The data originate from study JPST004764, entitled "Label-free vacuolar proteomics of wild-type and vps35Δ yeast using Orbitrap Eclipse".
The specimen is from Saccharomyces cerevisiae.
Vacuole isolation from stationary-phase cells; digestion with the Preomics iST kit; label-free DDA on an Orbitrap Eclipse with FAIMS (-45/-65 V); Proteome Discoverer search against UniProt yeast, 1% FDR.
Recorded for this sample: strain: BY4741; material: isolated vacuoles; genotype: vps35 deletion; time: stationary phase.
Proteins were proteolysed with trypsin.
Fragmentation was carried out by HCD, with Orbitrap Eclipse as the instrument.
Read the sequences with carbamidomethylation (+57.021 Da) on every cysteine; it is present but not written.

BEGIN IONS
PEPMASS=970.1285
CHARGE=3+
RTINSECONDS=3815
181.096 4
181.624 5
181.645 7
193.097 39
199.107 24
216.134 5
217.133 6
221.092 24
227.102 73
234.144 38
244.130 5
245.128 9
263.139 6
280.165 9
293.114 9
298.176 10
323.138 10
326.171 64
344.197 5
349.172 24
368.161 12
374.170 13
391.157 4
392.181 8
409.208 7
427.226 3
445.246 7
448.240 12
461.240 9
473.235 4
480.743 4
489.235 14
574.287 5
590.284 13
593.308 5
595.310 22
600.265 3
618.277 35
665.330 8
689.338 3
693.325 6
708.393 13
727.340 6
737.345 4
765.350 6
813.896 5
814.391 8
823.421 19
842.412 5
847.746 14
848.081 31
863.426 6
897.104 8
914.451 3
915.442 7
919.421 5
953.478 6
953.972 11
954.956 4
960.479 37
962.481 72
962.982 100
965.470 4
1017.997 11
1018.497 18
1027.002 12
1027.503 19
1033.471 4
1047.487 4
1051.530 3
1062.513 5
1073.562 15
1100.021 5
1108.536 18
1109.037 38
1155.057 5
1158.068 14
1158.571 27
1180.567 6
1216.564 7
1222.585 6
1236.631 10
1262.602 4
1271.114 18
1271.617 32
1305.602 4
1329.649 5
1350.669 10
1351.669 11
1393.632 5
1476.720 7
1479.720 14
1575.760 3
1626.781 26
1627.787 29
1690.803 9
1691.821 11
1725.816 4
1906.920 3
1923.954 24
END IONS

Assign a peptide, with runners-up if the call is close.
  GYFPEVYEPTVFENYIHDIFVDSK 0.99

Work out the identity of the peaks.
234.144 = y2 | 349.172 = y3 | 448.240 = y4 | 595.310 = y5 | 708.393 = y6 | 823.421 = y7 | 960.479 = y8 | 480.743 = y8(2+) | 1073.562 = y9 | 1236.631 = y10 | 1350.669 = y11 | 1479.720 = y12 | 1626.781 = y13 | 813.896 = y13(2+) | 863.426 = y14(2+) | 1923.954 = y16 | 962.481 = y16(2+) | 1027.002 = y17(2+) | 1108.536 = y18(2+) | 1158.068 = y19(2+) | 1222.585 = y20(2+) | 1271.114 = y21(2+) | 847.746 = y21(3+) | 221.092 = b2 | 368.161 = b3 | 693.325 = b6 | 216.134 = y2-H2O | 1906.920 = y16-NH3 | 953.478 = y16-H2O(2+) | 953.972 = y16-NH3(2+) | 1017.997 = y17-H2O(2+) | 1018.497 = y17-NH3(2+) | 1100.021 = y18-NH3(2+) | 1262.602 = y21-NH3(2+) | 1271.617 = b21-H2O(2+) | 193.097 = a2 | 665.330 = a6 | 181.096 = int. PT-H2O | 199.107 = int. PT | 217.133 = int. FP-CO | 227.102 = int. PE | 245.128 = int. FP | 263.139 = int. VY | 280.165 = int. PTV-H2O | 293.114 = int. YE | 298.176 = int. PTV | 326.171 = int. PEV | 374.170 = int. FPE | 392.181 = int. EVY | 445.246 = int. PTVF | 489.235 = int. PEVY | 574.287 = int. PTVFE | 618.277 = int. PEVYE | 814.391 = y13(2+) iso1 | 848.081 = y21(3+) iso1 | 962.982 = y16(2+) iso1 | 1027.503 = y17(2+) iso1 | 1109.037 = y18(2+) iso1 | 1158.571 = y19(2+) iso1 | 1351.669 = y11 iso1 | 1627.787 = y13 iso1